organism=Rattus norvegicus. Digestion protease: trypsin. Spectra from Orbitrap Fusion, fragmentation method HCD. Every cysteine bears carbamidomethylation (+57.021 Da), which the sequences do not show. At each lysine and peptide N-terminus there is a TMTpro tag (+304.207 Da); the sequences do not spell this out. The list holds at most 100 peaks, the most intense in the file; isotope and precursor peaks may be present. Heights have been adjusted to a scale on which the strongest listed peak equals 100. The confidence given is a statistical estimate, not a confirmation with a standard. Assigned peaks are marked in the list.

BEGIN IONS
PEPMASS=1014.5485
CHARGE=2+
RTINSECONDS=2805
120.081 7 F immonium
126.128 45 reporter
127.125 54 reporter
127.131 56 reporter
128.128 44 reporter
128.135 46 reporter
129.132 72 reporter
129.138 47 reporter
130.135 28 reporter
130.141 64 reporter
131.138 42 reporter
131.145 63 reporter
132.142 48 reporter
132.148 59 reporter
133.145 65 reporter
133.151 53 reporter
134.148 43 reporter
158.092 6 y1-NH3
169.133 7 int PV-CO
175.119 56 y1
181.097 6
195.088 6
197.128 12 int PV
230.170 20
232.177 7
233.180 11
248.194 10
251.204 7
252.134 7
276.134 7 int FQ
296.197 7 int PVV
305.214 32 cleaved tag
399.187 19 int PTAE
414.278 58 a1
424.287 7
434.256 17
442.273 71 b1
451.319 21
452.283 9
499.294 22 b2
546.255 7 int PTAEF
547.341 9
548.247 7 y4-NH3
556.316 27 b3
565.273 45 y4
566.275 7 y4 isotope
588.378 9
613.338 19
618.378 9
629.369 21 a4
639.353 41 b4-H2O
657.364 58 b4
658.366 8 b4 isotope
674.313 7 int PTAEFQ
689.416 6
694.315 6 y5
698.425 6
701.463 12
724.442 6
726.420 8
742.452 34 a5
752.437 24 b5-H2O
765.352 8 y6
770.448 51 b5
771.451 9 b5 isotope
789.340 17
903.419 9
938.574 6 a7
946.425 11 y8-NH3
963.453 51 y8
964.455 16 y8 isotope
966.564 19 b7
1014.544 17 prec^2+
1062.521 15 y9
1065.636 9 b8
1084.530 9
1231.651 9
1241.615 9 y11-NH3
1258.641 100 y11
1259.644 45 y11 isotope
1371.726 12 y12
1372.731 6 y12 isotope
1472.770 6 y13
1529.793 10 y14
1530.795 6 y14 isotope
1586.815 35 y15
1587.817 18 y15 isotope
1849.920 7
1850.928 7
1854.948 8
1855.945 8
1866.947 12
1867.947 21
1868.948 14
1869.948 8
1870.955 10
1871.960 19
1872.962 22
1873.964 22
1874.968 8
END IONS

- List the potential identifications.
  {"HGGTIPVVPTAEFQDR": "99%"}